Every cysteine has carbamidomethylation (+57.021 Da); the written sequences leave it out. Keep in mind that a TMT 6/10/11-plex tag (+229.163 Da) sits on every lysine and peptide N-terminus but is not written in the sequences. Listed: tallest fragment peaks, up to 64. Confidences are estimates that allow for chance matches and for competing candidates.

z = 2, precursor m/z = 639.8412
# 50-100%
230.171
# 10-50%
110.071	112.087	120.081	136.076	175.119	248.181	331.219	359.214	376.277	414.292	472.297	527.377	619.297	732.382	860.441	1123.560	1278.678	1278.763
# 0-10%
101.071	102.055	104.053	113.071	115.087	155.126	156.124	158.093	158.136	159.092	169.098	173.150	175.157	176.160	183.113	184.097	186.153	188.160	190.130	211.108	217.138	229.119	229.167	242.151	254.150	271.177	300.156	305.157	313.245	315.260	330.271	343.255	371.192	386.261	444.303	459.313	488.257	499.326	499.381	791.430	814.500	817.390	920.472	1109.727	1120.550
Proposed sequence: EEMLQMIR - 98%
Elemental formula: C51[13C]4H96N13[15N]O16S2; Theoretical neutral mass: 1277.6675 Da; Explained intensity: 47%; Bonds covered: 6 of 7; Organism: Homo sapiens; Observed mass: 1277.668 Da
Fragment annotation:
101.071,imm Q
102.055,imm E
104.053,imm M
112.087,imm R-NH3
158.093,y1-NH3
175.119,y1
230.171,cleaved tag
271.177,y2-NH3
331.219,a1
359.214,b1
488.257,b2
619.297,b3
732.382,b4
791.430,y6
860.441,b5
920.472,y7
1278.678,precursor

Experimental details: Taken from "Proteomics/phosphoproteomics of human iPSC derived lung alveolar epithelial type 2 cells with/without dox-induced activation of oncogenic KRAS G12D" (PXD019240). The material is from Homo sapiens. The sample: strain: iPSC line with NKX2-1 GFP and SFTPC tdTomato reporters; material: iPSC-derived alveolar epithelial type 2 cells; genotype: doxycycline-inducible KRAS G12D in AAVS1; extract: whole proteome; tmt mix: doxycycline vs vehicle. Peptides were produced with trypsin as the protease. Instrument of acquisition: Q Exactive HF-X. Processing: isotope clusters collapsed and converted to charge 1; other peaks left as measured.